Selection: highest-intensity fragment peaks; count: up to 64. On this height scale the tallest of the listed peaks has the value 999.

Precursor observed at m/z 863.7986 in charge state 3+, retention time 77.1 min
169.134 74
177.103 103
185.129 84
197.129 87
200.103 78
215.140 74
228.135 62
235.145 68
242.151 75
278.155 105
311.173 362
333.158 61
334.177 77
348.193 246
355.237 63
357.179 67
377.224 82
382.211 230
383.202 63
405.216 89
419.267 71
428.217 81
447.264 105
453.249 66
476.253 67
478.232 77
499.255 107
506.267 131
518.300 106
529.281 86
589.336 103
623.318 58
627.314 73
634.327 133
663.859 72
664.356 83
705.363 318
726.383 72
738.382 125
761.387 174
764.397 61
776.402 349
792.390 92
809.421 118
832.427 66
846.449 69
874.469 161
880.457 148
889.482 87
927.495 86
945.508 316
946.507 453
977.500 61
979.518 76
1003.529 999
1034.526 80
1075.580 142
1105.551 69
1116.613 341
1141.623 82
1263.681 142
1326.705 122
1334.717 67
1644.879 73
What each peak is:
278.155  y2
377.224  y3
506.267  y4
634.327  y5
705.363  y6
776.402  y7
889.482  y8
946.507  y9
1003.529  y10
1116.613  y11
1263.681  y12
1334.717  y13
1644.879  y16
185.129  b2
348.193  b3
447.264  b4
518.300  b5
589.336  b6
761.387  b8
874.469  b9
945.508  b10
1141.623  b12
1326.705  b14
927.495  b10-18
419.267  a4
169.134  internal-PV-28
197.129  internal-PV
200.103  internal-AQ
228.135  internal-IGG
242.151  internal-VAA
311.173  internal-PVN
333.158  internal-NAF
334.177  internal-AYV
357.179  internal-QEV
382.211  internal-APVN
405.216  internal-AYVA
428.217  internal-AQEV
529.281  internal-PVNAF
Putative peptide: LAYVAAGDLAPVNAFIGGLAAQEVMK - high
PTMs: none | Mass error: +2.6 ppm | Cleavages seen: 21 of 25 | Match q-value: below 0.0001 | From protein: Ubiquitin-like modifier-activating enzyme 1 (UBA1, A0A6J2E4P4) | Protein's organism: Zalophus californianus | Observed mass: 2588.374 Da

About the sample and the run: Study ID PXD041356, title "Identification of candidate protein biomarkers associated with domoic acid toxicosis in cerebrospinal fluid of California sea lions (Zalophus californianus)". This sample is of Zalophus californianus origin. Recorded for this sample: material: cerebrospinal fluid; setting: stranded animals in rehabilitation, collected post-mortem. Proteins were digested with trypsin. Measured on Orbitrap Fusion Lumos.